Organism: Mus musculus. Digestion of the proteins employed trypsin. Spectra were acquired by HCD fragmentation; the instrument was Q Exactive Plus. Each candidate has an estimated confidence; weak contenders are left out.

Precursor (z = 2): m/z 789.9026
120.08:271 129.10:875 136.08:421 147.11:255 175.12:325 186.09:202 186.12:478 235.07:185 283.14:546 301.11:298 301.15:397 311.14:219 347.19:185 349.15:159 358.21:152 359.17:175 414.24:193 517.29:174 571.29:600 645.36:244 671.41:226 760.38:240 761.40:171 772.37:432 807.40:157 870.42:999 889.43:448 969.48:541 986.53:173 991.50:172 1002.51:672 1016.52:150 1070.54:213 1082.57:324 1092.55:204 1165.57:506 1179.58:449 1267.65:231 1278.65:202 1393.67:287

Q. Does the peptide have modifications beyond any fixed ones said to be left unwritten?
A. No, nothing to report.

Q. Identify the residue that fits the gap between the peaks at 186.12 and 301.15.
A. Delta = 115.03; match: aspartate (D) (residue mass 115.03).

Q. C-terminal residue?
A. Lysine, K.

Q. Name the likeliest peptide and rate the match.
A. GKDLYLEDQGLAEK
Est. probability: 99%
Also possible: none in contention

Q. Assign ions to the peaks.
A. y1-H2O (129.10) | y9 (1002.51) | b3-H2O (283.14) | y10 (1165.57) | b2 (186.12) | y8 (889.43) | Imm-Y (136.08) | b3 (301.15) | y12 (1393.67) | y1 (147.11) | y6 (645.36) | y7 (760.38) | y11 (1278.65) | internal-QG (186.09) | b4 (414.24) | y3 (347.19) | y5 (517.29) | y13++ (761.40)
Probably co-isolated: GENVSTTEVEGTLSR, 2+, precursor 789.89. Ions: y1 (175.12) | b3 (301.11) | y9 (991.50) | y10 (1092.55) | y11 (1179.58)